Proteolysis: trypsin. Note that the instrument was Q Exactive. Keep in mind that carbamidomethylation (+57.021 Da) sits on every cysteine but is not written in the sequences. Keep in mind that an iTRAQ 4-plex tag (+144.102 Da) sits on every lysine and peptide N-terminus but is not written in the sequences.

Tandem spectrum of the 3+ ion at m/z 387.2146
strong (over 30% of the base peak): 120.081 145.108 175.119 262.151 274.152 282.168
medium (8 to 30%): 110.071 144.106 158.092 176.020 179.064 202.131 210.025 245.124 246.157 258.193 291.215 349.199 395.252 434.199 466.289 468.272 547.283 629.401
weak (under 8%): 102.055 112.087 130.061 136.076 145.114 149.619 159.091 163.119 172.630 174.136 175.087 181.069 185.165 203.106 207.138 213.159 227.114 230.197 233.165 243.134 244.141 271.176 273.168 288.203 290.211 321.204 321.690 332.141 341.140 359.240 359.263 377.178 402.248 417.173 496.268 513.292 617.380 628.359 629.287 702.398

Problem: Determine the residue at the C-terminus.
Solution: Arginine, symbol R.

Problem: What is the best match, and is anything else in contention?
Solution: HIAFIGDSR (confidence 99%)

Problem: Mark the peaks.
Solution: 262.15 is y2, 120.08 is imm F, 175.12 is y1, 145.11 is intact tag, 282.17 is b1, 466.29 is b3, 434.20 is y4, 158.09 is y1-NH3, 395.25 is b2, 110.07 is imm H, 245.12 is y2-NH3, 547.28 is y5, 244.14 is y2-H2O, 112.09 is imm R-NH3, 377.18 is y3, 417.17 is y4-NH3

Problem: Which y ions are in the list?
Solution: y1, y2, y3, y4 and y5.

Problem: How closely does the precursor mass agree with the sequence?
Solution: Taking 387.2162 as the calculated m/z, the error equals -4.1 ppm.

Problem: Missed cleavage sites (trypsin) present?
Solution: No site was missed.

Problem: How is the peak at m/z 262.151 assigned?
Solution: m/z 262.151 is labelled y2, which refers to the last 2 residues (SR), charge 1+.